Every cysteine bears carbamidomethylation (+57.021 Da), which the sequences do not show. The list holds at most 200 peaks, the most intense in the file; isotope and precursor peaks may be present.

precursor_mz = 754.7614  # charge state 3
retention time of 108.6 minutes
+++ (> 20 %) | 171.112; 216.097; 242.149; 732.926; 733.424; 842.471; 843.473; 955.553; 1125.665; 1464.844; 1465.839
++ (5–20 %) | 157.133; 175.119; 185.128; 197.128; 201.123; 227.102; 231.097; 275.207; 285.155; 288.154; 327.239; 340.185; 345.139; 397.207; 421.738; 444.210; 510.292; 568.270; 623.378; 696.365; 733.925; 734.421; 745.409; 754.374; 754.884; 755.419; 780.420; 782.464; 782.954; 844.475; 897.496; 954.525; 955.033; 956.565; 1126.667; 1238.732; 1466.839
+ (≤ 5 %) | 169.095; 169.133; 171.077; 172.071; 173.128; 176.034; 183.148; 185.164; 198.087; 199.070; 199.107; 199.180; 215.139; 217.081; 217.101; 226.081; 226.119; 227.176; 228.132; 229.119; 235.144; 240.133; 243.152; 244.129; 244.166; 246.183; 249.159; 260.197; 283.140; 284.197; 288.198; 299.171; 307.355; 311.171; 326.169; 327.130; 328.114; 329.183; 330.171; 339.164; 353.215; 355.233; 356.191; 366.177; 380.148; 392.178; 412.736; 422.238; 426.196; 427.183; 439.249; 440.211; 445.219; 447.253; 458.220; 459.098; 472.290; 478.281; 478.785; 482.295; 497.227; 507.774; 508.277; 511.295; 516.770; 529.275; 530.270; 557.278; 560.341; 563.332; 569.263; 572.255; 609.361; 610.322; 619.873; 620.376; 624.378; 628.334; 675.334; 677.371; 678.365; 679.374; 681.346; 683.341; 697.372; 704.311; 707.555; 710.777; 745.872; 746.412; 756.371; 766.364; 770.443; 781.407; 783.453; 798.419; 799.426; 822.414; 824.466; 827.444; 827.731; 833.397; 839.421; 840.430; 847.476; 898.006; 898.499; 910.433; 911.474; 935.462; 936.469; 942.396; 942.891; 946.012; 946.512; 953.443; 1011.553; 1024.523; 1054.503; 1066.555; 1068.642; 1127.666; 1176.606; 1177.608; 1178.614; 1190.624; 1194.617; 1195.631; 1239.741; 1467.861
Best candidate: GLAINTEVPEIGIIPGQLGDKK
Probability correct: 99%
Calculated mass: 2261.2631 Da | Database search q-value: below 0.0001 | From protein: serine-type D-Ala-D-Ala carboxypeptidase (BATR1942_20790, A0ABN3ZKG2) | Location: 164-185 | Protein's organism: Bacillus atrophaeus | Order taken from the database: G1-L2, T6-E7, P9-E10, G16-Q17, G19-D20
Matched peaks: 275.207 = y2, 447.253 = y4, 560.341 = y5, 745.409 = y7, 842.471 = y8, 421.738 = y8^2, 955.553 = y9, 478.281 = y9^2, 1068.642 = y10, 1125.665 = y11, 563.332 = y11^2, 1238.732 = y12, 619.873 = y12^2, 1464.844 = y14, 732.926 = y14^2, 782.464 = y15^2, 897.496 = y17^2, 954.525 = y18^2, 171.112 = b2, 242.149 = b3, 355.233 = b4, 798.419 = b8, 1024.523 = b10, 1194.617 = b12, 824.466 = y8-H2O, 412.736 = y8-H2O^2, 946.012 = y18-NH3^2, 681.346 = b7-H2O, 780.420 = b8-H2O, 781.407 = b8-NH3, 1176.606 = b12-H2O, 327.239 = a4, 770.443 = a8, 157.133 = LA-CO internal, 169.133 = VP-CO internal, 185.128 = LA internal, 197.128 = VP internal, 198.087 = NT-H2O internal, 199.107 = PE-CO internal, 199.180 = II-CO internal, 201.123 = EV-CO internal, 216.097 = NT internal, 227.102 = PE internal, 227.176 = II internal, 228.132 = IN internal, 229.119 = EV internal, 231.097 = TE internal, 244.129 = DK internal, 283.140 = PGQ internal, 284.197 = IGI internal, 299.171 = AIN internal, 311.171 = INT-H2O internal, 326.169 = EVP internal, 327.130 = NTE-H2O internal, 329.183 = INT internal, 340.185 = PEI internal, 345.139 = NTE internal, 356.191 = GQLG internal, 397.207 = PEIG internal, 444.210 = NTEV internal, 458.220 = INTE internal, 510.292 = PEIGI internal, 568.270 = PGQLGD internal, 623.378 = PEIGII internal, 217.101 = NT internal 13C, 243.152 = b3 13C, 422.238 = y8^2 13C, 478.785 = y9^2 13C, 511.295 = PEIGI internal 13C, 620.376 = y12^2 13C, 624.378 = PEIGII internal 13C, 733.424 = y14^2 13C, 733.925 = y14^2 13C2, 734.421 = y14^2 13C3, 746.412 = y7 13C, 799.426 = b8 13C, 843.473 = y8 13C, 844.475 = y8 13C2, 946.512 = y18-NH3^2 13C, 955.033 = y18^2 13C, 1126.667 = y11 13C, 1127.666 = y11 13C2, 1177.608 = b12-H2O 13C, 1178.614 = b12-H2O 13C2, 1239.741 = y12 13C, 1465.839 = y14 13C, 1466.839 = y14 13C2

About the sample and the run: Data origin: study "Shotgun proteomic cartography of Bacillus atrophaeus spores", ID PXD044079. Sample from Bacillus atrophaeus ATCC 9372. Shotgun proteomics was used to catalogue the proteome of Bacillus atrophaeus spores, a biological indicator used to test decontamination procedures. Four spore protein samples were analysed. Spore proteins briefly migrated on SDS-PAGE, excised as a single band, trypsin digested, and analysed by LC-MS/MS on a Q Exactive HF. Cleavage enzyme: trypsin. Which instrument? Q Exactive HF.